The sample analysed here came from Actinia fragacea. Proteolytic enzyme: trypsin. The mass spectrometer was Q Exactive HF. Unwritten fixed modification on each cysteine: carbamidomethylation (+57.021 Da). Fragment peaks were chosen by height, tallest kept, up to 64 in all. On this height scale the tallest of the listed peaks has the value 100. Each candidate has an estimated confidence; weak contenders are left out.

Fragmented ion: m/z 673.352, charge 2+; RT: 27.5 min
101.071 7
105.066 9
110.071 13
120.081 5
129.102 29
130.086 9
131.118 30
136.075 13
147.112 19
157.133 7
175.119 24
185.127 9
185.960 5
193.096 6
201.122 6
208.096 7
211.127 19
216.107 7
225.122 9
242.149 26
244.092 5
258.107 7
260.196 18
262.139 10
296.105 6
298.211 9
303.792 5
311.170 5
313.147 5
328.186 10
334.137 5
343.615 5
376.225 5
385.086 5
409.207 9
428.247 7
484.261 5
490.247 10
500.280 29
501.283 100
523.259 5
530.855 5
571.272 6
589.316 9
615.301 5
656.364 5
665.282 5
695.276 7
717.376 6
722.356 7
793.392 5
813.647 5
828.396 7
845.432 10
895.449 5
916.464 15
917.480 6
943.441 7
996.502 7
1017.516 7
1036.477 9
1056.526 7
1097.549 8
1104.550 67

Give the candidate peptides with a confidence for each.
#1 LQSTAQQVDDLK | confident

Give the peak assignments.
immonium Q 101.071; y1-H2O 129.102; y1-NH3 130.086; y1 147.112; b2-NH3 225.122; b2 242.149; y2 260.196; b3-H2O 311.170; y4 490.247; y5 589.316; y6 717.376; y7 845.432; y8 916.464; y9 1017.516; y10 1104.550
Further peaks fit a co-eluting peptide: TPLNEAQANYAR (2+, m/z 674.33): y1 175.119; y4 523.259; y6 722.356; y7 793.392; y9 1036.477